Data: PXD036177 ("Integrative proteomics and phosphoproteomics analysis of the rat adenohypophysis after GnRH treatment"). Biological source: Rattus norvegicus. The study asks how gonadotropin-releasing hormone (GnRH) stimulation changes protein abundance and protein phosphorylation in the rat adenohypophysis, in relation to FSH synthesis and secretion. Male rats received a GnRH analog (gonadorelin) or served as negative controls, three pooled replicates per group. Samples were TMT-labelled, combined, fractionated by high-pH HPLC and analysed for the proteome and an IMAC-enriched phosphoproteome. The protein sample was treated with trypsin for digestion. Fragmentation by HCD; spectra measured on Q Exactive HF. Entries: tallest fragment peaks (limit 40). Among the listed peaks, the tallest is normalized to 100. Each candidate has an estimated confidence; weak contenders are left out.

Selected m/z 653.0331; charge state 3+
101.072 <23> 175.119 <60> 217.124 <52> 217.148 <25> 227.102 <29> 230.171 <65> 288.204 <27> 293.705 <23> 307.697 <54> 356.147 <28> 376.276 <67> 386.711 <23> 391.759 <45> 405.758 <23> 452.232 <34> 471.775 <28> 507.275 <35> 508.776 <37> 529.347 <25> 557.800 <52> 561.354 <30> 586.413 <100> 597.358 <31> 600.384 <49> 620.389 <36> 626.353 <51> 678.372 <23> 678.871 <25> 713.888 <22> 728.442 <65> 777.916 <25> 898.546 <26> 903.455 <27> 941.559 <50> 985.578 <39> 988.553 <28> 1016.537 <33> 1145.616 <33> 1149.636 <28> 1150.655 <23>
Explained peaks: y3 at 586.413, y1 at 376.276, tag ion at 230.171, b4-NH3 at 626.353, y6 at 941.559, b7++ at 508.776, b6++ at 452.232, b7 at 1016.537, internal-PEE at 356.147, b6 at 903.455, b5++ at 386.711
Candidates, best first:
#1 [TMT6plex]-RGAEEMLPEEPLK[TMT6plex]	0.90
PTMs: a TMT 6/10/11-plex tag on the N-terminus and a TMT 6/10/11-plex tag on K13; Chemical formula: C80[13C]8H147N19[15N]2O26S; Monoisotopic mass: 1956.0756 Da